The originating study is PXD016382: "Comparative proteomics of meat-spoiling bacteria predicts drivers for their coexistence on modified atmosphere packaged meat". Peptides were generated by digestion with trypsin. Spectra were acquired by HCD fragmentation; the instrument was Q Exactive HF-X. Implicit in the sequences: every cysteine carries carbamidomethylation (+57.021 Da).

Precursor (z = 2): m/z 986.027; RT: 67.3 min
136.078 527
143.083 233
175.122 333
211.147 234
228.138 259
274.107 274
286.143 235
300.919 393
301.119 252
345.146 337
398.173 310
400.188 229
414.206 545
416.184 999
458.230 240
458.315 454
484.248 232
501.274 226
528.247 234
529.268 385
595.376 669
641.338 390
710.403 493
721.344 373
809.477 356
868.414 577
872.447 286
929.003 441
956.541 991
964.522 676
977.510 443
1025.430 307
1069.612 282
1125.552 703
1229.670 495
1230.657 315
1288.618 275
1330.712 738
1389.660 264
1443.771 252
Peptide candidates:
1. [Carbamyl]-AIGDQLTCIFVDHGLLR (0.80)
Precursor neutral mass: 1970.039 Da
What each peak is: y1+ = 175.122, y4+ = 458.315, y5+ = 595.376, y6+ = 710.403, y7+ = 809.477, y8+ = 956.541, y9+ = 1069.612, y10+ = 1229.670, y11+ = 1330.712, y15++ = 872.447, y16++ = 929.003, b2+ = 228.138, b4+ = 400.188, b5+ = 528.247, b6+ = 641.338, prec-NH3++ = 977.510, internal-IGD = 286.143, internal-GDQ = 301.119, internal-IGDQ = 414.206, internal-DQLT = 458.230